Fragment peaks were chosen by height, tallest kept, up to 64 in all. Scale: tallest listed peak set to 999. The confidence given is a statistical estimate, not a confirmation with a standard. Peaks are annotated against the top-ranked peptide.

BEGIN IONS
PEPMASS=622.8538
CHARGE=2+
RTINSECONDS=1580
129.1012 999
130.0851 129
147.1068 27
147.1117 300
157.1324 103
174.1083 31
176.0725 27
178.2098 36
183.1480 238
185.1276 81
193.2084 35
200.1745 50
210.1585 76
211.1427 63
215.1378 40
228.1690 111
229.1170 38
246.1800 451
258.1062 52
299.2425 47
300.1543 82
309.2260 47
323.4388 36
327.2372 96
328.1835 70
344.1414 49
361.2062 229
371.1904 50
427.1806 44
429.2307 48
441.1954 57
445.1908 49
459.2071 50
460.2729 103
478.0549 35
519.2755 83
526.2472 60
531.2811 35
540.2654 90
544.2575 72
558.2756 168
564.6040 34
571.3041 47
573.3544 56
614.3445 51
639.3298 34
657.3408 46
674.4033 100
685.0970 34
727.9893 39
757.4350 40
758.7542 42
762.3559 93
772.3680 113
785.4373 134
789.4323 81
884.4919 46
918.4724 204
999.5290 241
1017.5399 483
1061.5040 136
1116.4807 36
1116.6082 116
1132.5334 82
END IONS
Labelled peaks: y1 +K = 147.1117, y2 +V = 246.1800, y3 +D = 361.2062, y4 +V = 460.2729, y5 +L = 573.3544, y6 +T = 674.4033, y7 +D = 789.4323, y8 +E = 918.4724, y9 +V = 1017.5399, y10 +V = 1116.6082, b2 +KV = 228.1690, b3 +V = 327.2372, b5 +ED = 571.3041, b7 +TL = 785.4373, b9 +VD = 999.5290, y1-18 = 129.1012, y1-17 = 130.0851, b2-18 = 210.1585, b2-17 = 211.1427, b3-18 = 309.2260, a2 = 200.1745, a3 = 299.2425, a7 = 757.4350, parent-17^2 = 614.3445, int TL = 215.1378, int VE = 229.1170, int VVE = 328.1835, int VED = 344.1414, int DTLV = 429.2307, int VEDT = 445.1908, int EDTL = 459.2071
Top hit: KVVEDTLVDVK
Match probability: 0.99
Calculated monoisotopic mass: 1243.7024 Da | Precursor mass error: -7.5 ppm | Cleavages seen: 10 of 10 | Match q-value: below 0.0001 | Species: Flavobacterium johnsoniae | Observed mass: 1243.693 Da | Order not shown by the fragments: none
Likely interfering peptide: IADAINESVDAK (2+), giving b2 = 185.1276, b3 = 300.1543, b4 = 371.1904, y5 = 519.2755, y7 = 762.3559, y10 = 1061.5040, y11 = 1132.5334

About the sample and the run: The sample derives from Flavobacterium johnsoniae UW101. Recorded for this sample: strain: UW101; material: soluble fraction; extract: SDS-PAGE gel bands, trypsin digest. Enzyme: trypsin. Spectrometer: Orbitrap Fusion Lumos.